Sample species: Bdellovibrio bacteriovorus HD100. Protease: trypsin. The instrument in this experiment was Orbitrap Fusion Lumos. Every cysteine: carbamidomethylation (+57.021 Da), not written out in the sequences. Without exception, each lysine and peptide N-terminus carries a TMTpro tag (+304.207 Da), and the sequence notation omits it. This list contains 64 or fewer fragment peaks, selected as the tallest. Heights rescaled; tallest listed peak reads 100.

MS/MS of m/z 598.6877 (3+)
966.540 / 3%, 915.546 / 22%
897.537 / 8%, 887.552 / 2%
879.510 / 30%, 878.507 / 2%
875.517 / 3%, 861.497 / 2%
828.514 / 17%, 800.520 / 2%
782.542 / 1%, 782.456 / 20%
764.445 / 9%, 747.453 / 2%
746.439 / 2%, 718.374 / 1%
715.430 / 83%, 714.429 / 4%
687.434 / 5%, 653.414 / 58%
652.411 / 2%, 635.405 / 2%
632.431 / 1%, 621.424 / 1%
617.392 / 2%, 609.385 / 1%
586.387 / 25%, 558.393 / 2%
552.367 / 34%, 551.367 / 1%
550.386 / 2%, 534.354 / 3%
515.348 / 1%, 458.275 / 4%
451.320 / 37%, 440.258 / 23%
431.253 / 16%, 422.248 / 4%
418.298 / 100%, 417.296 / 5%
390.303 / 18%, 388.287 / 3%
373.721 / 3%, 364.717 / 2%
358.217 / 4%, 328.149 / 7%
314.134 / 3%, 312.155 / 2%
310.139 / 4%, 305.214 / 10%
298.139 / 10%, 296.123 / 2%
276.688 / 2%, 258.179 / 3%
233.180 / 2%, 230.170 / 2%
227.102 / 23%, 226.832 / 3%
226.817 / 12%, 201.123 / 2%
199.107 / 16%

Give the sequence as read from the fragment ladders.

The precursor ion (m/z 598.6877, charge 3+) has a neutral mass of 1793.041 Da.

The y series is read from the C-terminus and starts from water plus a proton (19.018):
y1 451.320: +432.302 = K(+304.21)
y2 552.367: +101.047 = T
y3 653.414: +101.047 = T
y4 782.456: +129.042 = E
y5 879.510: +97.054 = P
y6 966.540: +87.030 = S
Interval from the last y ion to the full peptide (MH+): 827.51 = an open gap

For the b series, read from the N-terminus and start from a proton (1.007):
b1 418.298: +417.291 = L/I with the terminal +304.21
b2 515.348: +97.050 = P
b3 586.387: +71.039 = A
b4 715.430: +129.043 = E
b5 828.514: +113.084 = L/I
b6 915.546: +87.032 = S

The matched sequence, IPAELSPETTK, has a theoretical mass of 1793.043 Da. Caveat: nothing in these steps tells L from I.

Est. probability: 0.99
Peak annotations:
y1 451.320
y2 552.367
y2^2+ 276.688
y3 653.414
y4 782.456
y5 879.510
y5^2+ 440.258
y6 966.540
b1 418.298
b2 515.348
b3 586.387
b4 715.430
b5 828.514
b6 915.546
y2-H2O 534.354
y3-H2O 635.405
y4-H2O 764.445
y5-H2O 861.497
y5-H2O^2+ 431.253
b6-H2O 897.537
a1 390.303
a3 558.393
a4 687.434
a5 800.520
a6 887.552
int(PE-CO) 199.107
int(LS) 201.123
int(PE) 227.102
int(SPE-H2O) 296.123
int(PAE) 298.139
int(PET-H2O) 310.139
int(SPE) 314.134
int(PET) 328.149
cleaved tag 305.214
Further peaks fit a co-eluting peptide: ITLDQPEAAVK/3 at m/z 598.36, with y2 550.386, y3 621.424, b3 632.431, b4 747.453, b5 875.517